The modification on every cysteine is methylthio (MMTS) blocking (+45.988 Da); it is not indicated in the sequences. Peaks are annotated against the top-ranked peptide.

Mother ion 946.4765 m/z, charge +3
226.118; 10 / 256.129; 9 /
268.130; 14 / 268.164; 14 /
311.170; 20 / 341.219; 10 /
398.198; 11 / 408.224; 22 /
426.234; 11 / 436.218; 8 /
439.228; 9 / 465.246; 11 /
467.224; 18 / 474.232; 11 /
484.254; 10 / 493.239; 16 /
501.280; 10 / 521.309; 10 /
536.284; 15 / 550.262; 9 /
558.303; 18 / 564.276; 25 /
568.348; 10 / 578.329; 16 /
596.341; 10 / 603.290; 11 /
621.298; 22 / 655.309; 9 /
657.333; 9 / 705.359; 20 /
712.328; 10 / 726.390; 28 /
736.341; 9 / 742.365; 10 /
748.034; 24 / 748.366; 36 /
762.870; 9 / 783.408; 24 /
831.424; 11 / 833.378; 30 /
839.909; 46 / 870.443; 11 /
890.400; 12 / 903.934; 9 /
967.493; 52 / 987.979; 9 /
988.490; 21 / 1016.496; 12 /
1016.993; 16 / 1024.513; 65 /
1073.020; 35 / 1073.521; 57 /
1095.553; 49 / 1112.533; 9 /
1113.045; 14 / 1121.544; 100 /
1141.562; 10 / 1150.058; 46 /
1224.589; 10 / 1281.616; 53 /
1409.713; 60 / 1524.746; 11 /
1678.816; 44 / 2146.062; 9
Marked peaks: 501.280 is y5 | 558.303 is y6 +G | 726.390 is y8 +PA | 783.408 is y9 +G | 870.443 is y10 +S | 967.493 is y11 +P | 484.254 is y11 2+ | 1024.513 is y12 +G | 1073.020 is y25 2+ | 1121.544 is y26 2+ +P | 1150.058 is y27 2+ +G | 426.234 is b5 | 596.341 is b7 +IG | 1112.533 is y26-H2O 2+ | 1113.045 is y26-NH3 2+ | 311.170 is b4-H2O | 408.224 is b5-H2O | 521.309 is b6-H2O | 578.329 is b7-H2O | 568.348 is a7 | 226.118 is int(GPA) | 256.129 is int(TGP) | 268.164 is int(GPI) | 467.224 is int(PSGPAG) | 1073.521 is y25 2+ iso1
Putative peptide: GLTGPIGPPGPAGAPGDKGESGPSGPAGPTGAR
How sure: 0.90
Other contenders: nothing close
Modified residues: none; Intensity explained: 47%; Cleavages seen: 11 of 32; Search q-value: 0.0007; Source protein: Collagen alpha-1(I) chain (COL1A1, P02452); Position in protein: 764-796; Observed mass: 2836.408 Da

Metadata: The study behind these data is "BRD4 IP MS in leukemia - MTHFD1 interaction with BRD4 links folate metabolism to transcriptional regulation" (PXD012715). The material is from Homo sapiens. Conditions of this sample: material: nuclear extract of leukemia cells; treatment: IgG control pull-down; extract: BRD4 immunopurification, on-bead digest. Digestion: trypsin. How were the spectra acquired? On Q Exactive, using HCD.